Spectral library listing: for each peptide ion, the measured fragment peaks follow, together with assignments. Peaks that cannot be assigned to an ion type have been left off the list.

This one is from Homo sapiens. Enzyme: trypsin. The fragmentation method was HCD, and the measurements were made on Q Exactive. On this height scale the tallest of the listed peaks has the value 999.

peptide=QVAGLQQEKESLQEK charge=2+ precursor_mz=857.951
101.071 79 a1
129.102 124 y1-H2O
130.086 73 y1-NH3
147.112 149 y1
200.139 320 a2
210.123 61 b2-H2O
211.108 18 b2-NH3
228.134 207 b2
242.151 51 internal LQ
257.123 31 internal QQ
258.109 24 internal QE
258.144 140 y2-H2O
276.155 114 y2
281.161 61 b3-H2O
282.144 103 b3-NH3
299.171 114 b3
338.182 58 b4-H2O
339.165 169 b4-NH3
356.192 80 b4
370.208 27 internal LQQ
386.203 79 y3-H2O
387.188 86 y3-NH3
404.214 82 y3
441.282 30 a5
451.266 20 b5-H2O
452.248 122 b5-NH3
469.277 56 b5
517.297 61 y4
579.326 29 b6-H2O
580.307 19 b6-NH3
586.315 21 y5-H2O
597.334 29 b6
604.327 165 y5
614.809 18 y10-H2O(2+)
615.306 57 y10-NH3(2+)
623.819 23 y10(2+)
680.357 27 y11(2+)
708.368 20 b7-NH3
708.867 106 y12(2+)
715.363 75 y6-H2O
733.371 111 y6
735.875 59 y13-NH3(2+)
744.386 362 y13(2+)
775.895 18 b14-H2O(2+)
793.922 87 y14(2+)
837.413 28 b8-NH3
848.946 493 precursor-H2O(2+)
849.439 999 precursor-NH3(2+)
861.465 168 y7
990.506 184 y8
1094.549 73 b10-NH3
1100.549 28 y9-H2O
1101.536 94 y9-NH3
1118.565 184 y9
1181.580 20 b11-NH3
1228.609 54 y10-H2O
1229.595 152 y10-NH3
1246.623 222 y10
1294.665 21 b12-NH3
1359.710 59 y11
1416.732 157 y12
1422.719 24 b13-NH3
1487.765 301 y13
Confidence: confident

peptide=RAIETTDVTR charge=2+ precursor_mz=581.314
112.087 88 immonium R-NH3
157.108 104 y1-H2O
158.092 80 y1-NH3
173.128 40 internal VT-CO
175.119 566 y1
201.123 39 internal VT
211.119 39 b2-NH3
228.144 18 b2
259.140 140 y2-NH3
276.166 31 y2
358.209 17 y3-NH3
375.234 675 y3
453.245 17 b4-NH3
470.271 95 b4
490.261 30 y4
494.257 35 b9(2+)
571.320 17 b5
572.309 137 precursor-H2O(2+)
572.803 679 precursor-NH3(2+)
692.355 116 y6
769.381 17 b7-H2O
770.365 158 b7-NH3
787.392 999 b7
821.397 96 y7
869.431 17 b8-NH3
886.458 178 b8
934.485 120 y8
959.516 77 a9
969.496 17 b9-H2O
970.490 17 b9-NH3
987.511 130 b9
1005.520 253 y9
Confidence: confident

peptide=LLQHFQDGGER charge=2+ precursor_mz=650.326
101.071 290 immonium Q
102.055 17 immonium E
110.071 326 immonium H
112.087 19 immonium R-NH3
120.081 45 immonium F
158.092 18 y1-NH3
175.119 217 y1
199.180 325 a2
227.175 158 b2
242.149 61 internal LQ
257.140 19 internal HF-CO
266.124 58 internal QH
285.134 53 internal HF
355.233 128 b3
379.208 39 internal LQH
396.166 60 y7-NH3(2+)
413.192 43 internal QHF
418.203 500 y4
464.297 119 a4
473.211 517 y8(2+)
492.294 96 b4
528.235 443 y9-H2O(2+)
528.728 364 y9-NH3(2+)
533.230 159 y5
537.241 100 y9(2+)
593.782 193 y10(2+)
611.367 40 a5
639.357 70 b5
641.812 78 precursor-NH3(2+)
643.279 42 y6-H2O
644.265 67 y6-NH3
661.288 428 y6
808.356 999 y7
882.443 64 b7
927.412 50 y8-H2O
928.389 36 y8-NH3
945.414 862 y8
1055.459 43 y9-H2O
1056.446 153 y9-NH3
1073.473 307 y9
1125.538 33 b10
1186.557 19 y10
Confidence: confident

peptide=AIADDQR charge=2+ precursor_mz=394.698
101.071 44 immonium Q
112.087 36 immonium R-NH3
157.133 914 a2
158.092 77 y1-NH3
175.119 312 y1
185.128 191 b2
187.071 23 internal AD
238.155 56 b3-H2O
244.092 39 internal DQ
256.165 23 b3
285.167 37 y2-H2O
286.151 70 y2-NH3
293.634 31 y5-H2O(2+)
303.177 771 y2
385.690 32 precursor-H2O(2+)
418.203 193 y3
533.231 143 y4
587.237 39 y5-NH3
604.267 999 y5
717.349 21 y6
Confidence: confident